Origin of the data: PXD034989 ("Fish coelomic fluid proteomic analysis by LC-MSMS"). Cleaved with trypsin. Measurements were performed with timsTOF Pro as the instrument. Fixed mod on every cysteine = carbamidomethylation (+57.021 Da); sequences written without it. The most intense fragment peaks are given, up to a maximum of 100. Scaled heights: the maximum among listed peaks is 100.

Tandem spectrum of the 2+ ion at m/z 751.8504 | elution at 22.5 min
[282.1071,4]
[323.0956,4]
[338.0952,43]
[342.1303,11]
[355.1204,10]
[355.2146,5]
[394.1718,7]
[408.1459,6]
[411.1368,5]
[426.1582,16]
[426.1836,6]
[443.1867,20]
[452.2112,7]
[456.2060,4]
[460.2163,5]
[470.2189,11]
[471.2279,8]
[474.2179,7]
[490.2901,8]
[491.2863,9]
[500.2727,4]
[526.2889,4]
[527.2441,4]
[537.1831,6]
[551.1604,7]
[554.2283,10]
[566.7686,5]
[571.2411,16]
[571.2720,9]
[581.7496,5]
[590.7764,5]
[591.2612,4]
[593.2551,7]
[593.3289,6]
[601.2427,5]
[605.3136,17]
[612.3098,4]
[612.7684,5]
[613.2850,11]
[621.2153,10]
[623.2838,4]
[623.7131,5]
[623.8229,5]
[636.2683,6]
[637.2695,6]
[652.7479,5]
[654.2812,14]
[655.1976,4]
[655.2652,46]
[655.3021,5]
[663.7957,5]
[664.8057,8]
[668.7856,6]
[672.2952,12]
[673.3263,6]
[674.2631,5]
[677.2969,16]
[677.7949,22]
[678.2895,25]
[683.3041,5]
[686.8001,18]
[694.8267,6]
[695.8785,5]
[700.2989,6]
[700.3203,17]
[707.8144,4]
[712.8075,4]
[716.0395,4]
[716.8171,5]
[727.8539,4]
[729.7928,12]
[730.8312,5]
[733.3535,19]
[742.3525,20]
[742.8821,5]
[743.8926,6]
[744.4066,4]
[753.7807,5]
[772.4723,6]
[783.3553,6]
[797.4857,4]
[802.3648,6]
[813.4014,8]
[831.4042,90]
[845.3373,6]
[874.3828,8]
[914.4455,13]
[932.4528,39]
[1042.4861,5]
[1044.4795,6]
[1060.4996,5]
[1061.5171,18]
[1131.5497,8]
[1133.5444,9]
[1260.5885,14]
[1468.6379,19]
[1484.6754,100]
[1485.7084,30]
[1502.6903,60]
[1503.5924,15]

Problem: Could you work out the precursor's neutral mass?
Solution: The expression (m/z − 1.00728) × 2 evaluates to 1501.686 Da.

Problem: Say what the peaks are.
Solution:
342.1303 → PED internal
355.1204 → b3-NH3
426.1582 → b4-NH3
443.1867 → b4
456.2060 → QTPE internal
470.2189 → PEDK internal
474.2179 → EDKT internal
490.2901 → y4
554.2283 → b5-NH3
571.2411 → b5
571.2720 → PEDKT internal
605.3136 → y5
612.7684 → b11-H2O++
654.2812 → b6-H2O
655.2652 → b6-NH3
672.2952 → b6
677.2969 → b12-H2O++
677.7949 → b12-NH3++
813.4014 → y7-H2O
831.4042 → y7
914.4455 → y8-H2O
932.4528 → y8
1042.4861 → y9-H2O
1060.4996 → y9
1131.5497 → y10
1260.5885 → y11
1502.6903 → parent

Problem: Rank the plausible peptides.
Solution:
1. QNEAQTPEDKTEL | near certain

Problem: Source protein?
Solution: Endoplasmic reticulum resident protein 27 (erp27, A0A6P6P5Y3, Carassius auratus), residues 244 to 256.

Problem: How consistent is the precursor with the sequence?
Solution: The theoretical m/z is 751.8521, which gives an error of -2.3 ppm.

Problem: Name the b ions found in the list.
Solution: b4, b5 and b6.